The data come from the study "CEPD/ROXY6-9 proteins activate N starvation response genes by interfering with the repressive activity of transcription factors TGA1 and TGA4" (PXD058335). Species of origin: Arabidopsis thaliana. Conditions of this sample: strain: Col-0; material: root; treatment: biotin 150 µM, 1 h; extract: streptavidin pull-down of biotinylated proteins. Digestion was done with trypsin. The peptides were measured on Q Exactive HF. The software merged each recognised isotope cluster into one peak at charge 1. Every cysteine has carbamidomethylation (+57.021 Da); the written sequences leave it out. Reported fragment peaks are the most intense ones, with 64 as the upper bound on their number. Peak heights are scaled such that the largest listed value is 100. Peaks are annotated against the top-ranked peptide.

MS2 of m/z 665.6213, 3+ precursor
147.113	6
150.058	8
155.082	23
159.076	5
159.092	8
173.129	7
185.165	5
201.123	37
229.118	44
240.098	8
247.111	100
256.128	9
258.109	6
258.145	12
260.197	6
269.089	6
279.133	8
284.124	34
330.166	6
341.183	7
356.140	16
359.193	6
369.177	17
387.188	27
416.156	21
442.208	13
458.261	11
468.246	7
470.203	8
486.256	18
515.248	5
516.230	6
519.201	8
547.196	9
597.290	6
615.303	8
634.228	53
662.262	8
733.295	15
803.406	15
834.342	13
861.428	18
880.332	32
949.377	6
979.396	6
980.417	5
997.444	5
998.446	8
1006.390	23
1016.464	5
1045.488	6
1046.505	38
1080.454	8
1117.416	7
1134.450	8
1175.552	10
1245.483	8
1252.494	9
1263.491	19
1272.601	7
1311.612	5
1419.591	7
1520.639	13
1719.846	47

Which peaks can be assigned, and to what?
150.058 = y1, 201.123 = a2, 229.118 = b2, 247.111 = y2, 258.145 = internal-TGV, 330.166 = b3, 356.140 = internal-SMH, 359.193 = a4, 369.177 = b4-H2O, 387.188 = b4, 416.156 = internal-HYD, 458.261 = a5, 468.246 = b5-H2O, 486.256 = b5, 519.201 = internal-SMHY, 547.196 = internal-MHYD, 597.290 = b6-H2O, 615.303 = b6, 662.262 = y5, 880.332 = y7, 979.396 = y8, 998.446 = b10-H2O, 1016.464 = b10, 1080.454 = y9, 1252.494 = y11

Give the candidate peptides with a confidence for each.
VETGVEQGDTVSMHYDPM [very high, 99%]

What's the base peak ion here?
m/z 247.111 is y2: the last 2 residues (PM), charge 1+.

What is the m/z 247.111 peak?
It is y2 at m/z 247.111: the last 2 residues (PM), charge 1+.